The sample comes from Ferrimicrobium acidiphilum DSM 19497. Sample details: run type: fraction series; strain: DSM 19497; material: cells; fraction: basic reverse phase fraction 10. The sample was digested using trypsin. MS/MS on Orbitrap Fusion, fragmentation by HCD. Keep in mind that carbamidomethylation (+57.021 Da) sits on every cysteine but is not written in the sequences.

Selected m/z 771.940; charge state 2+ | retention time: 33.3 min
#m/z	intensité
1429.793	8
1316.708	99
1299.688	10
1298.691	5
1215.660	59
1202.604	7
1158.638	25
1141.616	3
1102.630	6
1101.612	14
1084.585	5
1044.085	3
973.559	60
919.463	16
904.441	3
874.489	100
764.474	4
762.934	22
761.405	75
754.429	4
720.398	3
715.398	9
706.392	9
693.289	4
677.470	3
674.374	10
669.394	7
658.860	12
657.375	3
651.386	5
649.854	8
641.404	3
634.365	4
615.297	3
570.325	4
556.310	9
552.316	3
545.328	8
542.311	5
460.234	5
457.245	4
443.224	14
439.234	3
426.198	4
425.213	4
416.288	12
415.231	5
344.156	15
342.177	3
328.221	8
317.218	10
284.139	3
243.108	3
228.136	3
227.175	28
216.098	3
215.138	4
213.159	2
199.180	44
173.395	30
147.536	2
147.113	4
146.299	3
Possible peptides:
1. ILTGGQVISEEVGLK 0.99
Chemical formula: C68H119N17O23
Calculated mass: 1541.8665 Da
Bond coverage: 13 of 14
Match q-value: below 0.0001
Protein match: Chaperonin GroEL (groL2, A0A0D8FWT3)
Organism: Ferrimicrobium acidiphilum
Observed mass: 1541.865 Da
Cleavage: one end was not made by the enzyme
Order not shown by the fragments: G13-L14
What each peak is:
147.113  y_1
317.218  y_3
416.288  y_4
545.328  y_5
674.374  y_6
761.405  y_7
874.489  y_8
973.559  y_9
1101.612  y_10
1158.638  y_11
1215.660  y_12
1316.708  y_13
658.860  y_13²⁺
1429.793  y_14
715.398  y_14²⁺
227.175  b_2
328.221  b_3
570.325  b_6
669.394  b_7
1084.585  y_10-NH3
542.311  y_10-H2O²⁺
1141.616  y_11-NH3
1298.691  y_13-H2O
1299.688  y_13-NH3
649.854  y_13-H2O²⁺
706.392  y_14-H2O²⁺
552.316  b_6-H2O
651.386  b_7-H2O
764.474  b_8-H2O
199.180  a_2
762.934  prec-H2O²⁺
213.159  internal VI
215.138  internal LT
216.098  internal TGG
228.136  internal QV
243.108  internal GGQ
342.177  internal GGQV
344.156  internal TGGQ